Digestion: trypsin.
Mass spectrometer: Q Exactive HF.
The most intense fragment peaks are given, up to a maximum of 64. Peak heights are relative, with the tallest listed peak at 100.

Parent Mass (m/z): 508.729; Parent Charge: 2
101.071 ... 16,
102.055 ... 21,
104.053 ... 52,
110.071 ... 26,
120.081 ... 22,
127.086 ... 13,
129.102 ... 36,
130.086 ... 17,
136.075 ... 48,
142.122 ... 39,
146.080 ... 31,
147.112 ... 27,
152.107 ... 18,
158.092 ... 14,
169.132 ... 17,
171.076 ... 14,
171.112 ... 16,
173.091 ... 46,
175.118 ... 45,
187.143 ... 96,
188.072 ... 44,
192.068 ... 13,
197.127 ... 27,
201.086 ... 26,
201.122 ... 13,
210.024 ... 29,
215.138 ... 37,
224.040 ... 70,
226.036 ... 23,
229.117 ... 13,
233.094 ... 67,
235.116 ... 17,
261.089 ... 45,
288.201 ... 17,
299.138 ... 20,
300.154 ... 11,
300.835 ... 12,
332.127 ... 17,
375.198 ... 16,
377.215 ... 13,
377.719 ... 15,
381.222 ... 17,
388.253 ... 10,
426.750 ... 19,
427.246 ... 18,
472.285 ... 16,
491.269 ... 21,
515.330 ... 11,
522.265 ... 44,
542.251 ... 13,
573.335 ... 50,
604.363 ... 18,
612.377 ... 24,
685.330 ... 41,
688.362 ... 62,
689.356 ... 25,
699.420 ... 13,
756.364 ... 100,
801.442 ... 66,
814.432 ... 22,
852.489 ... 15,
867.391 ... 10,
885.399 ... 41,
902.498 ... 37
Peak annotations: 756.36 (y6), 233.09 (a2), 104.05 (imm M), 136.08 (imm Y), 175.12 (y1), 261.09 (b2), 522.27 (y4), 685.33 (y5), 885.40 (y7), 120.08 (imm F), 102.06 (imm E), 332.13 (b3), 375.20 (y3), 158.09 (y1-NH3), 867.39 (y7-H2O)
Best candidate: MEAYFAER 99%
Explained intensity: 32%
Cleavages seen: 6 of 7
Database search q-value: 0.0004
Precursor neutral mass: 1015.443 Da
Order not shown by the fragments: A6-E7